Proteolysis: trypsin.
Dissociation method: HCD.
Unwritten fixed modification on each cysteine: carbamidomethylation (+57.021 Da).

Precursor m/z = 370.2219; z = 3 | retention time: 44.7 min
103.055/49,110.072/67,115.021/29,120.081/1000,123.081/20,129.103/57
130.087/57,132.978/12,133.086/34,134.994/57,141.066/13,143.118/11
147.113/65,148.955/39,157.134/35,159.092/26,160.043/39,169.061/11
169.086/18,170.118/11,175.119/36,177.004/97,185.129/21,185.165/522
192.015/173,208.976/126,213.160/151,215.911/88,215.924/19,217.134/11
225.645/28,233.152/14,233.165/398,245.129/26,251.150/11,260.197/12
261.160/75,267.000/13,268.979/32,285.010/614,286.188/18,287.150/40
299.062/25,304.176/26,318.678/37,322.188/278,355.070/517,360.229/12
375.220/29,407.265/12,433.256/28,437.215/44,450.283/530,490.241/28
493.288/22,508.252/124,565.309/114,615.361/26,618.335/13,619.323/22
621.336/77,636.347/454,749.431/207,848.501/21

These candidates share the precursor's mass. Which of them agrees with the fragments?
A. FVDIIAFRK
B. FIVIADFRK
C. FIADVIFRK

Best fit: B

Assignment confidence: secure
What each peak is: F immonium (120.081); y3 (450.283); IV-CO internal (185.165); y5 (636.347); a2 (233.165); y6 (749.431); IV internal (213.160); y4 (565.309); b2 (261.160); y1 (147.113); y1-H2O (129.103); y1-NH3 (130.087); y5(2+) (318.678); IA-CO internal (157.134); y6(2+) (375.220); y3(2+) (225.645); ADFR internal (490.241); y3-NH3 (433.256); FR internal (304.176); y5-NH3 (619.323); y7 (848.501); IA internal (185.129); y2-NH3 (286.188); y5-H2O (618.335); b3 (360.229); y3-NH3(2+) (217.134)